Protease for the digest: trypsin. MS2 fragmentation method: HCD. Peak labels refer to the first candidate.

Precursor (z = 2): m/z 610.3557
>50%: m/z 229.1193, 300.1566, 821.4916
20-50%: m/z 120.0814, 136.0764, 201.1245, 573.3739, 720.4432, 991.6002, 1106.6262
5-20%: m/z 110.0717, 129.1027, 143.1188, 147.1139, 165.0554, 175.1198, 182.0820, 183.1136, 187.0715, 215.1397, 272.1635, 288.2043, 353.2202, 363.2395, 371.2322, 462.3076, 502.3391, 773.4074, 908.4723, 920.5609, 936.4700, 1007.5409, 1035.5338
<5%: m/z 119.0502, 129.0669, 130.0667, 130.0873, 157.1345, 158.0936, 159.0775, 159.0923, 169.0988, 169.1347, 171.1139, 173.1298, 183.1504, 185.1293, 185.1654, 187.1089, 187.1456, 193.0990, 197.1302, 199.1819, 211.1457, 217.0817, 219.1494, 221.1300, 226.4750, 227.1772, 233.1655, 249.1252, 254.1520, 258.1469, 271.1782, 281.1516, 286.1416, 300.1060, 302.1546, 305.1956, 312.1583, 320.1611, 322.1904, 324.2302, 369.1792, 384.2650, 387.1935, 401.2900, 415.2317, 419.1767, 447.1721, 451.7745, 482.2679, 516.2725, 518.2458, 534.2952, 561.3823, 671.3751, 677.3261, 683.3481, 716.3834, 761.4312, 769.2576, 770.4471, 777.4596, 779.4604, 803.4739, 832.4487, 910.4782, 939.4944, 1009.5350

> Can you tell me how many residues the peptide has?
Its length is 11 residues.

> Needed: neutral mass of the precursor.
Applying (m/z − 1.00728) × 2 yields 1218.697 Da.

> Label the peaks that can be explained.
- 821.4916: y7
- 229.1193: b2
- 300.1566: b3
- 120.0814: Imm-F
- 720.4432: y6
- 991.6002: y9
- 201.1245: a2
- 1106.6262: y10
- 573.3739: y5
- 920.5609: y8
- 175.1198: y1
- 143.1188: internal AV-CO
- 502.3391: y4
- 187.0715: internal DA
- 215.1397: internal TL
- 272.1635: a3
- 288.2043: y2
- 221.1300: internal TF-CO
- 171.1139: internal AV
- 320.1611: internal TFA
- 286.1416: internal DAV
- 187.1456: internal TL-CO
- 199.1819: internal LI-CO
- 803.4739: y7-H2O
- 401.2900: y3
- 249.1252: internal TF
- 271.1782: y2-NH3
- 227.1772: internal LI
- 158.0936: y1-NH3
- 197.1302: internal TL-H2O
- 159.0775: internal DA-CO
- 384.2650: y3-NH3
- 451.7745: y8-H2O²⁺
- 482.2679: b5-H2O

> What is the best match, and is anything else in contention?
  IDAVTFATLIR (0.99)

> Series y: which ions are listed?
y1, y2, y3, y4, y5, y6, y7, y8, y9 and y10.